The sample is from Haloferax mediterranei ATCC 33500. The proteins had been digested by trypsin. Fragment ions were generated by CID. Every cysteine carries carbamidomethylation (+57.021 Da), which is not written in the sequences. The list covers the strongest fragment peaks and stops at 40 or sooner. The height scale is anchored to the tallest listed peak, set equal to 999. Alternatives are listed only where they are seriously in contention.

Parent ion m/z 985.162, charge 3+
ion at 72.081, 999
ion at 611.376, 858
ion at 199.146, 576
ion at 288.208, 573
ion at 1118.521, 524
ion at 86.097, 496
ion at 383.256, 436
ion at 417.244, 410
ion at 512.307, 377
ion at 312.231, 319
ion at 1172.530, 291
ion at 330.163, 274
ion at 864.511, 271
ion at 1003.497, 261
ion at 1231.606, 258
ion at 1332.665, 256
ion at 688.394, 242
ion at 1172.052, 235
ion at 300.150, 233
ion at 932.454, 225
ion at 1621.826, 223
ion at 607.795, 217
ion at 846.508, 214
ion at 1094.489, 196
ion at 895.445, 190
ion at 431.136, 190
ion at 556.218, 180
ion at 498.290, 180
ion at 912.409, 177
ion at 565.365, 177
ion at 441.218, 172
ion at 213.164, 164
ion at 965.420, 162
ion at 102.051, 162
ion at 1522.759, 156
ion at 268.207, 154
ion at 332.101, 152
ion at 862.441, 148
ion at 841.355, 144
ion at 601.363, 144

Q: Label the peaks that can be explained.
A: [(288.208, "y_2 +LR"), (417.244, "y_3 +E"), (601.363, "y_5 +AL"), (688.394, "y_6 +S"), (932.454, "y_8 +DE"), (1003.497, "y_9 +A"), (1118.521, "y_10 +D"), (1231.606, "y_11 +L"), (1332.665, "y_12 +T"), (1172.052, "y_22^2"), (199.146, "b_2 +VV"), (312.231, "b_3 +I"), (498.290, "b_5 +AD"), (611.376, "b_6 +L"), (864.511, "b_9 +PGV"), (1522.759, "b_15"), (1621.826, "b_16 +V"), (607.795, "y_11-NH3^2"), (846.508, "b_9-H2O"), (330.163, "int. TLD"), (431.136, "int. ADDE"), (72.081, "V immonium"), (86.097, "L/I immonium")]

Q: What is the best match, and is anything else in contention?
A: VVIADLPGVADDELDVTLDADESALELR (very strong)

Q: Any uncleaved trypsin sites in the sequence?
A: The peptide contains none.

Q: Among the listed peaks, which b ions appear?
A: b2, b3, b5, b6, b9, b15 and b16.

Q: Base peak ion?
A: m/z 72.081 is assigned as V immonium, that is, the immonium ion of valine.

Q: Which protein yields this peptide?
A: Gas vesicle protein H (gvpH, Q02233), residues 145 to 172; the same sequence is also encoded elsewhere (other genes: 1).